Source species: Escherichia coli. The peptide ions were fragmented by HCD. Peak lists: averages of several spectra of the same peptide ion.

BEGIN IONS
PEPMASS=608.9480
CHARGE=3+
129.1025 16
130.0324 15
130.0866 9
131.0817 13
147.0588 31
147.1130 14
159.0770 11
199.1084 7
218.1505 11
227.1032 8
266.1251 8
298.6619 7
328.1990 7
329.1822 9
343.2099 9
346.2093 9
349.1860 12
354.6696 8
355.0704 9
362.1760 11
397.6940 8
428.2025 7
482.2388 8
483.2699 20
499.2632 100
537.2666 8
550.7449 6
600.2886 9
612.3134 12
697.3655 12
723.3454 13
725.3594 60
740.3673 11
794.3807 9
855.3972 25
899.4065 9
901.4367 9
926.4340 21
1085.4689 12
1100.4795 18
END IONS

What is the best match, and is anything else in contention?
LRDNPEC(pam)ADQEHQAK, very high, 99%

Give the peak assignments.
m/z 129.1025: y1-H2O
m/z 130.0866: y1-NH3
m/z 147.1130: y1
m/z 199.1084: internal PE-CO
m/z 218.1505: y2
m/z 227.1032: internal PE
m/z 266.1251: internal HQ
m/z 298.6619: b5(2+)
m/z 328.1990: y3-H2O
m/z 329.1822: y3-NH3
m/z 346.2093: y3
m/z 354.6696: b6-NH3(2+)
m/z 362.1760: y6-NH3(2+)
m/z 428.2025: y7(2+)
m/z 482.2388: b4-NH3
m/z 483.2699: y4
m/z 499.2632: b4
m/z 550.7449: y9(2+)
m/z 612.3134: y5
m/z 697.3655: a6
m/z 723.3454: y6-NH3
m/z 725.3594: b6
m/z 740.3673: y6
m/z 855.3972: y7
m/z 899.4065: b7
m/z 926.4340: y8
m/z 1085.4689: b9
m/z 1100.4795: y9

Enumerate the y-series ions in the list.
y1, y2, y3, y4, y5, y6, y7, y8 and y9.

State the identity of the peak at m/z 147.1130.
m/z 147.1130, ion y1, the last residue (K), charge 1+.

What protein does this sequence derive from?
Phosphoribosylformylglycinamidine synthase (purL, P15254), residues 995 to 1009.